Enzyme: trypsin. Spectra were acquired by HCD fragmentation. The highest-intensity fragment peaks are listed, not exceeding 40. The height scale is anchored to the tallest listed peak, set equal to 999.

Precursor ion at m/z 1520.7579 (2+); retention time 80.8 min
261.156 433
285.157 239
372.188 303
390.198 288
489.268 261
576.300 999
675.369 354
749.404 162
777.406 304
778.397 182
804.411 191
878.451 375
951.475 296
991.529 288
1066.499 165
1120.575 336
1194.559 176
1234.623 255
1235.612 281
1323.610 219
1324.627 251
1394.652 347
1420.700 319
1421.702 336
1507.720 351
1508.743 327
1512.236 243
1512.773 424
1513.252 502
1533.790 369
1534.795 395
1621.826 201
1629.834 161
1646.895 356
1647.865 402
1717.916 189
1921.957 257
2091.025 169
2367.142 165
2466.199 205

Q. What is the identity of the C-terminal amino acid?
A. Lysine [K].

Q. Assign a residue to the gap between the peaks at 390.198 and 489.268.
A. The spacing of 99.070 matches valine (V), whose residue mass is 99.068.

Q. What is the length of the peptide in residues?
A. 26 residues long.

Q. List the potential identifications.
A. GNILNQHTLENWLLAEQDFEVSVENK
How sure: 99%
Not ruled out: -

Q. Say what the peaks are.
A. y2 = 261.156, y3 = 390.198, y4 = 489.268, y5 = 576.300, y6 = 675.369, y7 = 804.411, y8 = 951.475, y9 = 1066.499, y10 = 1194.559, y11 = 1323.610, y12 = 1394.652, y13 = 1507.720, b3 = 285.157, b7 = 777.406, b8 = 878.451, b9 = 991.529, b10 = 1120.575, b11 = 1234.623, b12 = 1420.700, b13 = 1533.790, b14 = 1646.895, b15 = 1717.916, y3-H2O = 372.188, b14-NH3 = 1629.834, a7 = 749.404, p-NH3(2+) = 1512.236, b12 isotope = 1421.702, b13 isotope = 1534.795

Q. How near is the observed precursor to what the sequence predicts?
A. Expected m/z 1520.7542; deviation +2.5 ppm.

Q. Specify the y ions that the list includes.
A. y2, y3, y4, y5, y6, y7, y8, y9, y10, y11, y12 and y13.

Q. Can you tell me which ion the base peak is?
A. The signal at m/z 576.300 is annotated y5: the last 5 residues (SVENK), charge 1+.